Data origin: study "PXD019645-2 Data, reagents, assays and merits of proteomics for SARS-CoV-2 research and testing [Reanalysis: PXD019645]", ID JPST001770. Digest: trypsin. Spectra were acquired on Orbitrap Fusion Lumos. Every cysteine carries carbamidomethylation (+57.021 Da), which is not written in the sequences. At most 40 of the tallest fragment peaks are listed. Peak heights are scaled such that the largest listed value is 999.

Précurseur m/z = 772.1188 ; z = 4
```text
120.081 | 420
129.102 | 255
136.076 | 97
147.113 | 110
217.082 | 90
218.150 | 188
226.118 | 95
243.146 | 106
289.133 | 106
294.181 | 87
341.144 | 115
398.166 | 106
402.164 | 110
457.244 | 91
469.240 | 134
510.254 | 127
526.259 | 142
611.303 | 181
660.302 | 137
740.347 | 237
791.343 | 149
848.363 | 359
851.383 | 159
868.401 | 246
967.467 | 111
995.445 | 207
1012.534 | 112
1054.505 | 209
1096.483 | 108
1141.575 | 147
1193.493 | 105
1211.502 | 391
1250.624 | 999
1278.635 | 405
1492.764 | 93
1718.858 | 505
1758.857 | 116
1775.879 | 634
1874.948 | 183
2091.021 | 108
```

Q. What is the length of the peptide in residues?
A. The peptide has 27 residues.

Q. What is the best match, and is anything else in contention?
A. CKLEEMGFTDVGPENKPVSVQETYEAK
Confidence: 0.99

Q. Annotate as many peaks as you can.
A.
  120.081 immonium F
  129.102 y1-H2O
  136.076 immonium Y
  147.113 y1
  217.082 internal TD
  218.150 y2
  243.146 internal NK
  289.133 b2
  341.144 internal PEN
  398.166 internal GPEN
  469.240 internal PENK
  510.254 y4
  611.303 y5
  660.302 b5
  740.347 y6
  791.343 b6
  848.363 b7
  851.383 y7-NH3
  868.401 y7
  967.467 y8
  1054.505 y9
  1096.483 b9
  1193.493 b10-H2O
  1211.502 b10
  1250.624 y11
  1492.764 y13
  1718.858 y15
  1758.857 y16-NH3
  1775.879 y16
  1874.948 y17
  2091.021 y19

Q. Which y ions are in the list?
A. y1, y2, y4, y5, y6, y7, y8, y9, y11, y13, y15, y16, y17 and y19.

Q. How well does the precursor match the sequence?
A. The m/z calculates to 772.1178, so the error is +1.3 ppm.

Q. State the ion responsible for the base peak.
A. m/z 1250.624 is y11: the last 11 residues (PVSVQETYEAK), charge 1+.